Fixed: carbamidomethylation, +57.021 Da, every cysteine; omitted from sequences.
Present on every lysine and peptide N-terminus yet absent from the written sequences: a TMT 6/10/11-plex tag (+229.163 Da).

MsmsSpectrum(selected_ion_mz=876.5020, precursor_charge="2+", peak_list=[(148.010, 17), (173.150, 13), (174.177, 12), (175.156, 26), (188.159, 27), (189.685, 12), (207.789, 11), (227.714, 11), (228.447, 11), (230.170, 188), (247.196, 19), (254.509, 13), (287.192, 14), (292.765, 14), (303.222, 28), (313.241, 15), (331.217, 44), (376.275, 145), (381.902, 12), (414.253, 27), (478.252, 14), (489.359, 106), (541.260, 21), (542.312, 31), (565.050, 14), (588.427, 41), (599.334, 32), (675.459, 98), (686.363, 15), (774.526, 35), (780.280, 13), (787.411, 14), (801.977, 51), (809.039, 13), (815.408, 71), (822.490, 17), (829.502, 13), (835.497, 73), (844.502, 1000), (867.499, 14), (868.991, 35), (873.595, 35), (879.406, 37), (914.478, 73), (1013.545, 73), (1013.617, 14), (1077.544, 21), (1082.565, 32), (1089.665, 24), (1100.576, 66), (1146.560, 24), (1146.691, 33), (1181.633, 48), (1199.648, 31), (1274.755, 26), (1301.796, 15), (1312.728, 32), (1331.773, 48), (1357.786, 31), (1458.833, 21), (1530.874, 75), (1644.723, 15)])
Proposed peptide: TM(ox)QGSEVVSVLK (almost certain, 99%)
Modifications: oxidation on M2
Molecular formula: C70[13C]8H136N16[15N]2O24S
Precursor error: -0.6 ppm
Share of listed intensity explained: 76%
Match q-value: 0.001
Precursor neutral mass: 1750.989 Da
Fragment ions: [(376.28, "y1 +K"), (489.36, "y2 +L"), (588.43, "y3 +V"), (675.46, "y4 +S"), (774.53, "y5 +V"), (873.60, "y6 +V"), (1089.67, "y8 +SE"), (1146.69, "y9 +G"), (1274.76, "y10 +Q"), (331.22, "b1 +T"), (478.25, "b2 +M(ox)"), (879.41, "b6"), (1077.54, "b8 +VV"), (1357.79, "y11-CH4SO"), (414.25, "b2-CH4SO"), (542.31, "b3-CH4SO"), (599.33, "b4-CH4SO"), (686.36, "b5-CH4SO"), (815.41, "b6-CH4SO"), (914.48, "b7-CH4SO"), (1013.55, "b8-CH4SO"), (1100.58, "b9-CH4SO"), (1146.56, "b9-H2O"), (1199.65, "b10-CH4SO"), (1312.73, "b11-CH4SO"), (303.22, "a1"), (844.50, "p-CH4SO++"), (867.50, "p-H2O++"), (230.17, "intact tag")]

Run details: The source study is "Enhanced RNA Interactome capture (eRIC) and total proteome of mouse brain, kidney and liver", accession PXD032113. Sample: Mus musculus. The sample: strain: C57BL/6J; genotype: wild type. The enzyme used for digestion was trypsin. Tandem mass spectra were obtained on Orbitrap Fusion Lumos.